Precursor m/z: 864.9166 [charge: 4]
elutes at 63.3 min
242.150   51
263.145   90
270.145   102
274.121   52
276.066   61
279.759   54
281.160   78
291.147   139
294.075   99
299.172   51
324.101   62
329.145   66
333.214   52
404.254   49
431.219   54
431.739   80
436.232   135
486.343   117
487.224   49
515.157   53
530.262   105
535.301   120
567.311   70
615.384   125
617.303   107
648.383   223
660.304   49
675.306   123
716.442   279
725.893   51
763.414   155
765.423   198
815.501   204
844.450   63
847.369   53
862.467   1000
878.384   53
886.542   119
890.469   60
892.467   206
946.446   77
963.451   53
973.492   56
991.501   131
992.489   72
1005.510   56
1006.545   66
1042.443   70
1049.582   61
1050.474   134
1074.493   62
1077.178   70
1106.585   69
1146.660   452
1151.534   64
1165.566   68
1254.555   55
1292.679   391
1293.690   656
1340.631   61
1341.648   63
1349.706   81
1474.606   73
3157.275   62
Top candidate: QVAEEGFGYLEDRRPSSNC[Carbamidomethyl]DPYAVTEVLVR [90%]
Modified residues: carbamidomethylation on C19
Monoisotopic mass: 3455.6416 Da
Protein: Glutamine synthetase (RRG08_006191, A0AAE1DS40)
Position in protein: 327-356
Order taken from the database: Q1-V2, E4-D20, V27-R30
Fragment assignments: y4+ = 486.343; y5+ = 615.384; y6+ = 716.442; y7+ = 815.501; y8+ = 886.542; y9+ = 1049.582; y10+ = 1146.660; y28+++ = 1077.178; b3+ = 299.172; y17-NH3++ = 973.492; b3-H2O+ = 281.160

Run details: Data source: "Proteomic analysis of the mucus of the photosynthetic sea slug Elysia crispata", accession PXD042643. The sample was prepared from Elysia crispata. Recorded for this sample: material: mucus; time: adult. The protease used was trypsin. Instrument: Q Exactive, HCD.